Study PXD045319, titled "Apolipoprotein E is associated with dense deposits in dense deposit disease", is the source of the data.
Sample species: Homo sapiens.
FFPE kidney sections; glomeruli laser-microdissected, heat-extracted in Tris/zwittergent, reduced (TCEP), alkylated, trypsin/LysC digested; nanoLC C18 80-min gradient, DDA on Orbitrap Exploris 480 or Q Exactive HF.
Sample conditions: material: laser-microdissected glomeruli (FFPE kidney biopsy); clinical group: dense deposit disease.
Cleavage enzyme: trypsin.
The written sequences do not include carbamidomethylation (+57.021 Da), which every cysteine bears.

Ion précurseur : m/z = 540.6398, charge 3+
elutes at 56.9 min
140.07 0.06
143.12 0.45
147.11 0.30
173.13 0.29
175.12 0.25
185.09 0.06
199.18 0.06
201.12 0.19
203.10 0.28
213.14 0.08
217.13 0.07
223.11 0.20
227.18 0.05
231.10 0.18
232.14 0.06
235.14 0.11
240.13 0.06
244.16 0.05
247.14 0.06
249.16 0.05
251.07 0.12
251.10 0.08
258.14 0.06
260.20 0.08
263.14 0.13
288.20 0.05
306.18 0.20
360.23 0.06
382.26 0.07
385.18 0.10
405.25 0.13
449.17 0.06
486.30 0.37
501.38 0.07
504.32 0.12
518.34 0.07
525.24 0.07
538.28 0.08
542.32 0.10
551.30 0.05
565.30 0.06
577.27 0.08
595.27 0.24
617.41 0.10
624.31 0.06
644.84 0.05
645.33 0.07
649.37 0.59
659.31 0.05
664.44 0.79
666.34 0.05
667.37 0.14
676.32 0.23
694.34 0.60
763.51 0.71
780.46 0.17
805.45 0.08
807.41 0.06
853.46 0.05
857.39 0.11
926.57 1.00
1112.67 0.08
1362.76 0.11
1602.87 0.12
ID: KESYSVYVYK(me)VLK (highly likely, 85%)
Modifications: methylation on K10; Chemical formula: C78H122N16O21; Calculated monoisotopic mass: 1618.8970 Da; Matched intensity: 51%; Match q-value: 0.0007; Observed mass: 1618.898 Da; Order taken from the database: K1-E2, S3-Y4, K10-V11
What each peak is: y1 (147.11); int SY-28 (223.11); int VY-28 (235.14); b2-18 (240.13); int SY (251.10); b2 (258.14); y2 (260.20); int VY (263.14); int YK(me) (306.18); y6^2+ (382.26); int VYK(me) (405.25); y4 (501.38); int VYK(me)V (504.32); b5 (595.27); y5 (664.44); a6 (666.34); b6-18 (676.32); b6 (694.34); y6 (763.51); y7 (926.57); y9 (1112.67); y11 (1362.76)